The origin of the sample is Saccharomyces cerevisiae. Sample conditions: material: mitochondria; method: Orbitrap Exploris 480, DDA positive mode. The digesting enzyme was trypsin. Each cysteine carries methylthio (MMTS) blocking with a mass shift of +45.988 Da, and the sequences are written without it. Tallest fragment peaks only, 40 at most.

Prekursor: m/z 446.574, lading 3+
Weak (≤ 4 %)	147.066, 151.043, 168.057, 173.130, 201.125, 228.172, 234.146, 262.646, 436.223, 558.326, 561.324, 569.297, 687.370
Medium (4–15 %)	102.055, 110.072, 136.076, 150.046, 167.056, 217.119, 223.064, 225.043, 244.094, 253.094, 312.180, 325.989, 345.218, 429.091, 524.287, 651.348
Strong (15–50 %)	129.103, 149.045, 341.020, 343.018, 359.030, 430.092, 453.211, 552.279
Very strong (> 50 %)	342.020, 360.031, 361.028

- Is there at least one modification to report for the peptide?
  None.

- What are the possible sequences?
  SLHDVVENVKPT
Match probability: 0.99

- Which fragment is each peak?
  217.119 is y2 +PT; 345.218 is y3 +K; 558.326 is y5 +NV; 687.370 is y6 +E; 569.297 is y10++; 201.125 is b2 +SL; 453.211 is b4 +HD; 552.279 is b5 +V; 651.348 is b6 +V; 102.055 is y1-H2O; 173.130 is a2; 524.287 is a5; 110.072 is imm. H